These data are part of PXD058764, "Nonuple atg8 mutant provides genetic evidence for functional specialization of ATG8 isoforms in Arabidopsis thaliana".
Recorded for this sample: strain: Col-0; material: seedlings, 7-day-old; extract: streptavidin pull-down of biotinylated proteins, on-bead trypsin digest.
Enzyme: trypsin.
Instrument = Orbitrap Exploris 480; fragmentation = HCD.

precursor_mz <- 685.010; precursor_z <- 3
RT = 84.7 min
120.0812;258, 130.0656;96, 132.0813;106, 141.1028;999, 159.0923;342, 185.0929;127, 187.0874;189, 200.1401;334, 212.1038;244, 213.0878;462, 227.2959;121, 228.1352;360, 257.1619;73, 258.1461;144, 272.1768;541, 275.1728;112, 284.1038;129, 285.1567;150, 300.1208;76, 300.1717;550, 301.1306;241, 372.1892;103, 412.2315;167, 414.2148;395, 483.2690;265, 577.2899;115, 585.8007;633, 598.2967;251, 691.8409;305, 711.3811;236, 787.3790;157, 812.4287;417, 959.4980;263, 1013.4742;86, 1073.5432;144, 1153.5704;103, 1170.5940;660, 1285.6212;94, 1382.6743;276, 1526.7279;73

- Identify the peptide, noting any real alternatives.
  {"IWNLGSPDPNFTLDAHQK": "very strong, 99%"}

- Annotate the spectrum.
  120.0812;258 imm. F, 130.0656;96 ?, 132.0813;106 ?, 141.1028;999 ?, 159.0923;342 imm. W, 185.0929;127 internal-SP, 187.0874;189 ?, 200.1401;334 internal-NL-CO, 212.1038;244 internal-PN, 213.0878;462 internal-PD, 227.2959;121 ?, 228.1352;360 internal-NL, 257.1619;73 y2-H2O, 258.1461;144 y2-NH3, 272.1768;541 a2, 275.1728;112 y2, 284.1038;129 ?, 285.1567;150 internal-NLG, 300.1208;76 internal-SPD, 300.1717;550 b2, 301.1306;241 internal-WN, 372.1892;103 internal-NLGS, 412.2315;167 y3, 414.2148;395 b3, 483.2690;265 y4, 577.2899;115 y10-NH3^2, 585.8007;633 y10^2, 598.2967;251 y5, 691.8409;305 y12^2, 711.3811;236 y6, 787.3790;157 ?, 812.4287;417 y7, 959.4980;263 y8, 1013.4742;86 ?, 1073.5432;144 y9, 1153.5704;103 y10-NH3, 1170.5940;660 y10, 1285.6212;94 y11, 1382.6743;276 y12, 1526.7279;73 y14

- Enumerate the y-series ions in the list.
  y2, y3, y4, y5, y6, y7, y8, y9, y10, y11, y12 and y14.

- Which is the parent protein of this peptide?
  Coatomer subunit beta'-2 (At1g52360, Q9C827), residues 169 to 186 (not unique: other genes encoding it, 6).

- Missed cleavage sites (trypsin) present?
  No missed sites.